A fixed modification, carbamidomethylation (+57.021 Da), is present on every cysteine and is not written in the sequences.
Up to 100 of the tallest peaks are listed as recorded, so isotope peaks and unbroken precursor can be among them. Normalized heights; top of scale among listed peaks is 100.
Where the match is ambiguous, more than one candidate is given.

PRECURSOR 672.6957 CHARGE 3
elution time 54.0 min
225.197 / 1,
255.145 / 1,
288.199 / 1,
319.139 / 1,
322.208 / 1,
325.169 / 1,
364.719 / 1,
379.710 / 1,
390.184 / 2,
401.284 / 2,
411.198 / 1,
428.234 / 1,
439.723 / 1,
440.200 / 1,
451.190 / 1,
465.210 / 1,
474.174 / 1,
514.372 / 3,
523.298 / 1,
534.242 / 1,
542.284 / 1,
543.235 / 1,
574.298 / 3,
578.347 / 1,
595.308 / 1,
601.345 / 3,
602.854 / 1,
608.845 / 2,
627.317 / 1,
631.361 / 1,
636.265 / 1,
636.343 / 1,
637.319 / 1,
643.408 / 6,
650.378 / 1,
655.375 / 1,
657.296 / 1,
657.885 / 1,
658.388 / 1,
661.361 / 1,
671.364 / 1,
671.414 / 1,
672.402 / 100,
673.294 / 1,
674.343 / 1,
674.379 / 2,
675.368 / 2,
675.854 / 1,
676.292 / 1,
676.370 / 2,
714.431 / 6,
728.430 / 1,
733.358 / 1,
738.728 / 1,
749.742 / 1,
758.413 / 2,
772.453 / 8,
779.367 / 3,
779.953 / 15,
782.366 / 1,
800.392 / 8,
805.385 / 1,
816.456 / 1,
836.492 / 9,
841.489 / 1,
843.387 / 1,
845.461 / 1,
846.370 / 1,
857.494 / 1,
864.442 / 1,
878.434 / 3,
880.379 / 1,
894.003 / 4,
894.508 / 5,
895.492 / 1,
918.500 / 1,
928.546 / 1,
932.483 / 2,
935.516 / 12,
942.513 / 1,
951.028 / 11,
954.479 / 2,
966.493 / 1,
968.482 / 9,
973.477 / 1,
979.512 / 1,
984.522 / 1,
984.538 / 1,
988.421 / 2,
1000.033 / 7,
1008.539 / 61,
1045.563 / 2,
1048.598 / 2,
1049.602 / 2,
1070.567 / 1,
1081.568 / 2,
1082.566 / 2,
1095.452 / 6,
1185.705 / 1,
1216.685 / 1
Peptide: KPNFSPEPALYEEILLR
Match confidence: 0.99
Molecular formula: C94H146N22O27; Calculated mass: 2015.0728 Da; Mass error: -3.7 ppm; Cleavages seen: 9 of 16; Order taken from the database: K1-S5, P6-E7, P8-A9, L16-R17
Peak identities: y2 at 288.20 | y5(2+) at 322.21 | y3 at 401.28 | y4 at 514.37 | b5 at 574.30 | y10(2+) at 608.85 | y5 at 643.41 | y6 at 772.45 | b7-H2O at 782.37 | b7 at 800.39 | y7-NH3 at 918.50 | y7 at 935.52 | b9 at 968.48 | parent(2+) at 1008.54 | y8 at 1048.60 | y8 isotope at 1049.60 | b10 at 1081.57 | b10 isotope at 1082.57 | y10 at 1216.69

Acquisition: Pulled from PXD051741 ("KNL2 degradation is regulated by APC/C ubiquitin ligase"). Organism(s): Arabidopsis thaliana. The study asks how the kinetochore protein KNL2 is degraded in Arabidopsis and tests the role of the APC/C ubiquitin ligase. Tagged KNL2 was affinity-purified from Arabidopsis suspension cells, and the co-purified proteins were identified by gel-based LC-MS/MS to find interaction partners, including ubiquitin-pathway proteins. The sample: extract: IgG bead affinity purification, in-gel tryptic digest. The enzyme used for digestion was trypsin. The measurements were made on maXis.